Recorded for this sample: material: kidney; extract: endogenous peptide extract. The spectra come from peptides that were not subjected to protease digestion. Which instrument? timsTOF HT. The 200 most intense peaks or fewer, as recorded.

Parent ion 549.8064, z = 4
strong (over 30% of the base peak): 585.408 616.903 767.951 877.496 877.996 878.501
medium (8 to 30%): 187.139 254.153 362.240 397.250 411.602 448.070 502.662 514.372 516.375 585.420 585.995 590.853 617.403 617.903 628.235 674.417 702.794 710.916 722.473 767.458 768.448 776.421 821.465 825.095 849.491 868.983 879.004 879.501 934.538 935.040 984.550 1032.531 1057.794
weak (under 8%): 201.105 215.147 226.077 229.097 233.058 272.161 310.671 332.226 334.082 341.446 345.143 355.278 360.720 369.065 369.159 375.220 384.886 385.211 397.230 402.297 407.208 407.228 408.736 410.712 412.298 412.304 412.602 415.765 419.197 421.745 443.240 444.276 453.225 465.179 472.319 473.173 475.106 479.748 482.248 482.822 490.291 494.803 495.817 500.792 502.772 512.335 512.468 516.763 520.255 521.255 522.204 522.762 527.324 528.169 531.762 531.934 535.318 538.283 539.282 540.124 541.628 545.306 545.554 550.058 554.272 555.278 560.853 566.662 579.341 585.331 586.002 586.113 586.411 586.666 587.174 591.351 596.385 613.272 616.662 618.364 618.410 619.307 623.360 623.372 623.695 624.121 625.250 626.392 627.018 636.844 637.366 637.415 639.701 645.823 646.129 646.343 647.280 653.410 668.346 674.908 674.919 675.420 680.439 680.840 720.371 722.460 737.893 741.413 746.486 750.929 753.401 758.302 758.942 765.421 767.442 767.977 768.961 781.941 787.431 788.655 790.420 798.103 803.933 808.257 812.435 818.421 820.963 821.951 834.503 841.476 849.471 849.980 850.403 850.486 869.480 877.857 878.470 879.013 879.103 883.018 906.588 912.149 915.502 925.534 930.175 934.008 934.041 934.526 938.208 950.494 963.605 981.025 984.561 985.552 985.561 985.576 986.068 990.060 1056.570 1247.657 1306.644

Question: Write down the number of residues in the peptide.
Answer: Residue count: 19.

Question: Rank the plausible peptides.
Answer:
1. PMTLGYWDIRGLAHAIRLL (confident)

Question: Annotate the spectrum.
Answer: 201.105: a2, 229.097: b2, 254.153: int(TLG-18), 272.161: int(TLG), 397.250: y7(2+), 411.602: y11(3+), 443.240: b4, 465.179: int(YWD), 482.248: b5-18, 514.372: y4, 520.255: int(LGYW), 545.306: p-18(4+), 545.554: p-17(4+), 585.331: y15(3+), 585.408: y5, 616.903: y11(2+), 617.403: y11(2+) M+1, 617.903: y11(2+) M+2, 618.410: y11(2+) M+3, 645.823: b11(2+), 674.417: y12(2+), 674.919: y12(2+) M+1, 722.473: y6, 737.893: b13(2+), 758.942: y13-17(2+), 767.458: y13(2+), 868.983: y15-17(2+), 869.480: y15-17(2+) M+1, 877.496: y15(2+), 877.996: y15(2+) M+1, 878.501: y15(2+) M+2, 879.004: y15(2+) M+3, 906.588: y8, 925.534: y16-17(2+), 934.041: y16(2+), 934.538: y16(2+) M+1, 935.040: y16(2+) M+2, 963.605: y9, 984.561: y17(2+)

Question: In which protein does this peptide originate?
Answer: Glutathione S-transferase Mu 4 (Gstm4, Q8R5I6), residues 2 to 20; the same sequence is also encoded elsewhere (other genes: 2).

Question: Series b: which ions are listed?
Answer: b2, b4, b11 and b13.

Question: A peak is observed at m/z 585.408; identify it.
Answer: At m/z 585.408: y5, corresponding to the last 5 residues (AIRLL), charge 1+.